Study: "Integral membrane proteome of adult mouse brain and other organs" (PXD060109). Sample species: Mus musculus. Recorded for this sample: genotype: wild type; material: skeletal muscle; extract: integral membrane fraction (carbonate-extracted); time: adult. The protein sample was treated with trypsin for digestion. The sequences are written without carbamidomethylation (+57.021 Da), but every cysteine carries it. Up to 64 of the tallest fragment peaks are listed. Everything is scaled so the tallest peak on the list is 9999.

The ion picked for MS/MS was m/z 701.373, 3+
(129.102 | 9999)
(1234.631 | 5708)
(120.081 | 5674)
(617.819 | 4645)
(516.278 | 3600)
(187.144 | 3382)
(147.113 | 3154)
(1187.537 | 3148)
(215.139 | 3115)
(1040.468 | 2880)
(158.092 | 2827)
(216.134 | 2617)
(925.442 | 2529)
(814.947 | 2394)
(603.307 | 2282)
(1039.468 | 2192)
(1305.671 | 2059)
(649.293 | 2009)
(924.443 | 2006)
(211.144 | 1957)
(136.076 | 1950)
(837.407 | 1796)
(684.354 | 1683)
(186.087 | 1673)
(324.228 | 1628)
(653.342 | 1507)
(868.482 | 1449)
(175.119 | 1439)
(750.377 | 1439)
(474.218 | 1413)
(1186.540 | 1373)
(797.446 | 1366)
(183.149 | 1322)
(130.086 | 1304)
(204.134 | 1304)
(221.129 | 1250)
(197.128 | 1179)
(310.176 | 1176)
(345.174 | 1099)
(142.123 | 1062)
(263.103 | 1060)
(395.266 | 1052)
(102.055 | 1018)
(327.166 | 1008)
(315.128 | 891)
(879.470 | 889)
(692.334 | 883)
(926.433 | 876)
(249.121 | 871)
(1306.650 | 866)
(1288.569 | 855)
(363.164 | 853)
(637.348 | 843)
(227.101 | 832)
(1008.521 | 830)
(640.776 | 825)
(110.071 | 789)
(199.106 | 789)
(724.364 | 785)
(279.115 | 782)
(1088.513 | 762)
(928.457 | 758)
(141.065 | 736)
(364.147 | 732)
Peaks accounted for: y1 +K (147.113) | y5 (637.348) | y8 +ENK (1008.521) | y10 +PE (1234.631) | y10^2+ (617.819) | y11 +A (1305.671) | y11^2+ (653.342) | y14^2+ +PLL (814.947) | y15^2+ +E (879.470) | b2 +SK (216.134) | b3 +E (345.174) | b4 +E (474.218) | b6 +PL (684.354) | b7 +L (797.446) | b8 +A (868.482) | y1-18 (129.102) | y1-17 (130.086) | y5-18^2+ (310.176) | b2-17 (199.106) | b3-18 (327.166) | b11-18^2+ (603.307) | b13-18^2+ (724.364) | PLL internal (324.228) | PLLA internal (395.266) | imm E (102.055) | imm F (120.081)
Hits:
* SKEEPLLAPEENKFETLK [very high]
Modifications: none | Elemental formula: C94H152N22O32 | Calculated mass: 2101.0943 Da | Intensity explained: 50% | Bonds covered: 9 of 17 | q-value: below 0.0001 | From protein: Protein phosphatase 1 regulatory subunit 3A (Ppp1r3a, Q99MR9) | Location: 263-280 | Taxon: Mus musculus | Precursor neutral mass: 2101.097 Da | Residues whose order the peaks leave open: S1-K2, P5-L6, P9-E10, E11-K13, F14-L17
Probably mixed in: LTFDSSFSPNTGK (2+), giving y2 (204.134) | b2 (215.139) | y5 (516.278) | y7 (750.377) | y8 (837.407) | y9 (924.443) | y10 (1039.468) | y11 (1186.540)